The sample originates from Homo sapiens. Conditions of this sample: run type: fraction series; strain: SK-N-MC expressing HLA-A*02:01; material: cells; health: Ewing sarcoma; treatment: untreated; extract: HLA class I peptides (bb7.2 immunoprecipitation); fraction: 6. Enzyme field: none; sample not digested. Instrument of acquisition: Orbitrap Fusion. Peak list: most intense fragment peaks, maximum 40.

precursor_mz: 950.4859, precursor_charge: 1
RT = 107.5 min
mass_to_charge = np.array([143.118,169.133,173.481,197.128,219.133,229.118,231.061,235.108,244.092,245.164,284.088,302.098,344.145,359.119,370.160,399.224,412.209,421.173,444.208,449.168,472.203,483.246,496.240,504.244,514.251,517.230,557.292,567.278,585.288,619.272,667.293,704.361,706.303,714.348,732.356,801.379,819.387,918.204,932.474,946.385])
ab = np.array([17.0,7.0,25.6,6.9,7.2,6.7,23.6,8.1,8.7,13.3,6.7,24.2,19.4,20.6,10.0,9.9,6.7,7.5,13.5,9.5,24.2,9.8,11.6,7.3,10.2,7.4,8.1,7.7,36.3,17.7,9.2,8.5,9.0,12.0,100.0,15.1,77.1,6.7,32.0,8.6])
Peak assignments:
| m/z | ion |
|---|---|
| 143.118 | a2 |
| 219.133 | y2 |
| 229.118 | int ID |
| 231.061 | int DD |
| 235.108 | int FS |
| 302.098 | int DDA |
| 344.145 | int IDD |
| 399.224 | b4 |
| 421.173 | int DAFS |
| 449.168 | int DDAF |
| 496.240 | b5-H2O |
| 514.251 | b5 |
| 557.292 | a6 |
| 567.278 | b6-H2O |
| 585.288 | b6 |
| 667.293 | y6 |
| 704.361 | a7 |
| 714.348 | b7-H2O |
| 732.356 | b7 |
| 801.379 | b8-H2O |
| 819.387 | b8 |
| 932.474 | parent-H2O |
Candidate sequences:
1. GLIDDAFSL [98%]
Chemical formula: C43H67N9O15
Theoretical neutral mass: 949.4757 Da
Bonds covered: 6 of 8
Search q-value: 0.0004
From protein: Thyrotropin-releasing hormone-degrading ectoenzyme (TRHDE, Q9UKU6)
Neutral mass: 949.479 Da
Order not shown by the fragments: G1-I3